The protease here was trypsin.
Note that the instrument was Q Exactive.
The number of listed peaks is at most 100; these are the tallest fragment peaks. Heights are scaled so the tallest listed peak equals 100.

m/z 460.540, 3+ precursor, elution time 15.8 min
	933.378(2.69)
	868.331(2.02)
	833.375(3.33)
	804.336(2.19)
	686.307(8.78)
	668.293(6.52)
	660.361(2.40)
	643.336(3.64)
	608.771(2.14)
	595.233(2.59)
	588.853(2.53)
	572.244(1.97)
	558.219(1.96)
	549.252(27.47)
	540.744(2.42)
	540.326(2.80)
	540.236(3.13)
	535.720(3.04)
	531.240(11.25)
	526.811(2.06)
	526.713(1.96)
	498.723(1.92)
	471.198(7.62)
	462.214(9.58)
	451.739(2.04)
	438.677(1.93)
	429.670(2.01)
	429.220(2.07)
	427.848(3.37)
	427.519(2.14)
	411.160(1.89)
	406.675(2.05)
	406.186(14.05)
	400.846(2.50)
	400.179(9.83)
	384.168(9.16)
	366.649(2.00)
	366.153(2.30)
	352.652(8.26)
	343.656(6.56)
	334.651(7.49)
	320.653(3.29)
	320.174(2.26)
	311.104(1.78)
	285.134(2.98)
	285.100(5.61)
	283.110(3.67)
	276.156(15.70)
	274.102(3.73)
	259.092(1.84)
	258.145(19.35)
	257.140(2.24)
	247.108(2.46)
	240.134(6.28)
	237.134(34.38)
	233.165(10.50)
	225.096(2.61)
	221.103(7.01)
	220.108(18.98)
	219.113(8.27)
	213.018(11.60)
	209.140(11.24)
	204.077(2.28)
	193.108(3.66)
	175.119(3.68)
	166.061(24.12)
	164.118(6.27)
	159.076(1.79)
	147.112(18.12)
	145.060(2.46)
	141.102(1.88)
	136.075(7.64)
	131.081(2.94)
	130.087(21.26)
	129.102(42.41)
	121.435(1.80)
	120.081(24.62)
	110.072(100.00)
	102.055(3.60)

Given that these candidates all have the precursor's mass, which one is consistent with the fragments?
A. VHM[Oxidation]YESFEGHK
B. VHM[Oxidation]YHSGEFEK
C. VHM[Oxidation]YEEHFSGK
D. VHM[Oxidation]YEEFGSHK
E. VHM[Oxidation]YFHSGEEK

Option: E; peptide: VHM[Oxidation]YFHSGEEK.

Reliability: 0.99
Peak assignments:
147.112 → y1
276.156 → y2
462.214 → y4
549.252 → y5
686.307 → y6
343.656 → y6^2+
833.375 → y7
498.723 → y8^2+
572.244 → y9^2+
427.519 → y10^3+
237.134 → b2
384.168 → b3
129.102 → y1-H2O
130.087 → y1-NH3
258.145 → y2-H2O
531.240 → y5-H2O
668.293 → y6-H2O
334.651 → y6-H2O^2+
366.153 → b3-H2O
209.140 → a2
145.060 → int(SG)
225.096 → int(HS)
257.140 → int(FH-CO)
259.092 → int(EE)
274.102 → int(SGE)
283.110 → int(M[Oxidation]Y-CO)
285.100 → int(HM[Oxidation])
285.134 → int(FH)
311.104 → int(M[Oxidation]Y)
411.160 → int(HSGE)
595.233 → int(HM[Oxidation]YF)
102.055 → imm(E)
110.072 → imm(H)
120.081 → imm(F)
136.075 → imm(Y)